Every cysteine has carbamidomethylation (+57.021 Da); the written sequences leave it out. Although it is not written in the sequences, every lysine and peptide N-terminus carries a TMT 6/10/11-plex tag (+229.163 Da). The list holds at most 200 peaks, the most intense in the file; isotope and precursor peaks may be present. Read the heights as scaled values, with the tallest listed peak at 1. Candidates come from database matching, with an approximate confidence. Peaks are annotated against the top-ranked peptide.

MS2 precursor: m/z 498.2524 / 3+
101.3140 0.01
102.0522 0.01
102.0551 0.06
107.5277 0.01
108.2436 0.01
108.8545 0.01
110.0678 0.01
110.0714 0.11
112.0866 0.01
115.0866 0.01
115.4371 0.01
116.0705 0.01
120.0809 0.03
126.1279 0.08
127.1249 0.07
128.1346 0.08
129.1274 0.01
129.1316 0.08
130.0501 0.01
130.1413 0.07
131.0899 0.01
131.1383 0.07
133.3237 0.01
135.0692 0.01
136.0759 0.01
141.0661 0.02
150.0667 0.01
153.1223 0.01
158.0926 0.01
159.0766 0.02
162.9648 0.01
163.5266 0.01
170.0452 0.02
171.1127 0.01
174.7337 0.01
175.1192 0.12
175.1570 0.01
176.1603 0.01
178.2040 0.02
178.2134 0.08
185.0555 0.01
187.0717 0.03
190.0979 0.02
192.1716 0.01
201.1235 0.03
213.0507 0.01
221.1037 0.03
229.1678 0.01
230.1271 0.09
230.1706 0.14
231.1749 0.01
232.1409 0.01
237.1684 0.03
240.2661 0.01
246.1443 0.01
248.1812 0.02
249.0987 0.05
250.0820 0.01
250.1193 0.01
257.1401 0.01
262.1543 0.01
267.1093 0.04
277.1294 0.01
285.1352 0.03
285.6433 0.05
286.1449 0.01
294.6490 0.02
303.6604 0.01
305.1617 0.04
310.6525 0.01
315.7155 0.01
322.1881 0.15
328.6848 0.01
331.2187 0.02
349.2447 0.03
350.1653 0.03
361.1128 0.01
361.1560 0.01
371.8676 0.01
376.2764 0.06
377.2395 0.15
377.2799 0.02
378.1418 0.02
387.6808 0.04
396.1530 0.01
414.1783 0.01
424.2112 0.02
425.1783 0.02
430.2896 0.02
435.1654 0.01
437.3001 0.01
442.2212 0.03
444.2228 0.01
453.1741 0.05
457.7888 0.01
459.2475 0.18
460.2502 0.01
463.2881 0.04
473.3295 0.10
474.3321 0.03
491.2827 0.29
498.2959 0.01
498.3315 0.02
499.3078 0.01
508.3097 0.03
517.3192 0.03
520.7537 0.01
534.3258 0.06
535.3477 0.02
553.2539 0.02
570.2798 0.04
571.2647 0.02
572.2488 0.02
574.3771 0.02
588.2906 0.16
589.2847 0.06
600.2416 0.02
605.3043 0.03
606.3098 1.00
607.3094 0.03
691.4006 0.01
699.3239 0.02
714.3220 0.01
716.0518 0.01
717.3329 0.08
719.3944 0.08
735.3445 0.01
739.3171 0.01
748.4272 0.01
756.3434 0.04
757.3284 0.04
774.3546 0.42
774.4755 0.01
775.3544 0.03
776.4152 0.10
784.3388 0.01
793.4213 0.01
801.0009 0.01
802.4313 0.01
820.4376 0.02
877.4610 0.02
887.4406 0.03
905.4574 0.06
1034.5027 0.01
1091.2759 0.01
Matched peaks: 175.1192 y1, 322.1881 y2, 459.2475 y3, 230.1271 y3++, 588.2906 y4, 294.6490 y4++, 717.3329 y5, 774.3546 y6, 387.6808 y6++, 887.4406 y7, 444.2228 y7++, 377.2395 b1, 491.2827 b2, 606.3098 b3, 719.3944 b4, 776.4152 b5, 905.4574 b6, 1034.5027 b7, 158.0926 y1-NH3, 305.1617 y2-NH3, 442.2212 y3-NH3, 570.2798 y4-H2O, 571.2647 y4-NH3, 285.6433 y4-H2O++, 699.3239 y5-H2O, 350.1653 y5-H2O++, 756.3434 y6-H2O, 757.3284 y6-NH3, 589.2847 b3-NH3, 349.2447 a1, 463.2881 a2, 691.4006 a4, 877.4610 a6, 159.0766 internal GE-CO, 171.1127 internal LG, 187.0717 internal GE, 249.0987 internal EH-H2O, 257.1401 internal HF-CO, 267.1093 internal EH, 285.1352 internal HF, 378.1418 internal EEH-H2O, 396.1530 internal EEH, 414.1783 internal EHF, 453.1741 internal GEEH, 102.0551 imm(E), 110.0714 imm(H), 112.0866 imm(R-NH3), 120.0809 imm(F), 230.1706 whole tag, 126.1279 reporter ion, 127.1249 reporter ion, 128.1346 reporter ion, 129.1274 reporter ion, 129.1316 reporter ion, 130.1413 reporter ion, 131.1383 reporter ion, 231.1749 whole tag isotope, 286.1449 y4-H2O++ isotope, 460.2502 y3 isotope, 607.3094 b3 isotope, 775.3544 y6 isotope
Peptide call: FNDLGEEHFR, probability 0.99
Mods: only the fixed ones; Monoisotopic mass: 1491.7309 Da; Mass error: +3.0 ppm; Intensity explained: 78%; Cleavages seen: 9 of 9; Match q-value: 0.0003; Protein's organism: Felis catus; Order not fixed by the main ion series: none

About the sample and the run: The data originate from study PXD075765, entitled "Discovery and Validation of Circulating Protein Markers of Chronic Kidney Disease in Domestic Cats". The sample under study is from Felis catus. The study sought serum protein biomarkers for early detection of chronic kidney disease in domestic cats. Serum from cats with chronic kidney disease and healthy control cats was profiled by shotgun proteomics in two independent cohorts. The protease here was trypsin. The measurements were made on Orbitrap Fusion Lumos.